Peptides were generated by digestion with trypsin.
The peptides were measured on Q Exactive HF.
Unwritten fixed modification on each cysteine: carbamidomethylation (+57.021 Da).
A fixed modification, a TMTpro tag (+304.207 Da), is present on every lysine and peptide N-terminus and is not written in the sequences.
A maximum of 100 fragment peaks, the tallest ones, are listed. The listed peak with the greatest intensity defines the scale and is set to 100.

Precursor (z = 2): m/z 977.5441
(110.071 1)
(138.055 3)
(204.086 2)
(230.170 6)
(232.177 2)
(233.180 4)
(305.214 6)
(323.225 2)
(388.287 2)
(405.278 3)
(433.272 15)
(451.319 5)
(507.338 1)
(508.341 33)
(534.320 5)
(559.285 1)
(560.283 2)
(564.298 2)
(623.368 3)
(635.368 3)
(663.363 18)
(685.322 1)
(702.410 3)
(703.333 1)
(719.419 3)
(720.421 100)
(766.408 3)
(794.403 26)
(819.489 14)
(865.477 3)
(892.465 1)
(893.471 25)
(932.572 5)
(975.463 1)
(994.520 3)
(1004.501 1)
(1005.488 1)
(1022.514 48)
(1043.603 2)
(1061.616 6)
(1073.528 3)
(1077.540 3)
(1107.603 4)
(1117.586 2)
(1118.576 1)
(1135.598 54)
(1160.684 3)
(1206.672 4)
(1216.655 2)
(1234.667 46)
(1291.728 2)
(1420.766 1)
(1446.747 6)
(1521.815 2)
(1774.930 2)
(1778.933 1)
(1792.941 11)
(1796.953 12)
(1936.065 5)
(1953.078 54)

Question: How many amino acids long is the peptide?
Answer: Peptide length = 12 residues.

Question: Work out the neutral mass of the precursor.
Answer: Neutral mass: 1953.074 Da; formula: (m/z − 1.00728) × 2.

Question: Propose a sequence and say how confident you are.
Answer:
1) QTEMVELVPN[Deamidated]GK: near certain

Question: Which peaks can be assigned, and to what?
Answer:
* 305.214 = whole tag
* 405.278 = a1
* 433.272 = b1
* 451.319 = y1
* 508.341 = y2
* 534.320 = b2
* 623.368 = y3
* 635.368 = a3
* 663.363 = b3
* 702.410 = y4-H2O
* 720.421 = y4
* 766.408 = a4
* 794.403 = b4
* 819.489 = y5
* 865.477 = a5
* 893.471 = b5
* 932.572 = y6
* 994.520 = a6
* 1004.501 = b6-H2O
* 1005.488 = b6-NH3
* 1022.514 = b6
* 1043.603 = y7-H2O
* 1061.616 = y7
* 1107.603 = a7
* 1117.586 = b7-H2O
* 1118.576 = b7-NH3
* 1135.598 = b7
* 1160.684 = y8
* 1206.672 = a8
* 1216.655 = b8-H2O
* 1234.667 = b8
* 1291.728 = y9
* 1420.766 = y10
* 1446.747 = b10
* 1521.815 = y11